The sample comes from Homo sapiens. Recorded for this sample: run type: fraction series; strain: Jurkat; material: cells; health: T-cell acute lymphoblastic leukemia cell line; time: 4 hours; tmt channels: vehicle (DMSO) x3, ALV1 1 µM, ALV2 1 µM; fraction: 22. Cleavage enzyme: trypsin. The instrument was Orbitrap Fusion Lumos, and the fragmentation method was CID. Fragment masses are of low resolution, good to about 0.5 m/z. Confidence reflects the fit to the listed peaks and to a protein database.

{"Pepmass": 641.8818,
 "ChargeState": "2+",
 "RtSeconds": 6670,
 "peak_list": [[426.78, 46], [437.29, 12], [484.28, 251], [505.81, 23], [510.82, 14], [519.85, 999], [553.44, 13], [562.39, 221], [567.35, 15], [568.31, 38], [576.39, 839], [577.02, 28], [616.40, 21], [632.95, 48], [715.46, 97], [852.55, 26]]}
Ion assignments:
  426.78 b6++
  484.28 b7++
  519.85 b8++
  568.31 y5
  576.39 b9++
  616.40 b4
  632.95 precursor-H2O++
  715.46 b5
  852.55 b6
Best hit: [+229.1629]-TLTAVHDAIL
Probability correct: 99%
Not ruled out: none
PTMs: a TMT 6/10/11-plex tag on the N-terminus
Elemental formula: C55[13C]4H100N13[15N]O17
Calculated monoisotopic mass: 1281.7495 Da
Share of listed intensity explained: 88%
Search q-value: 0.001
Organism: Homo sapiens
Neutral mass: 1281.749 Da
Specificity: one end was not made by the enzyme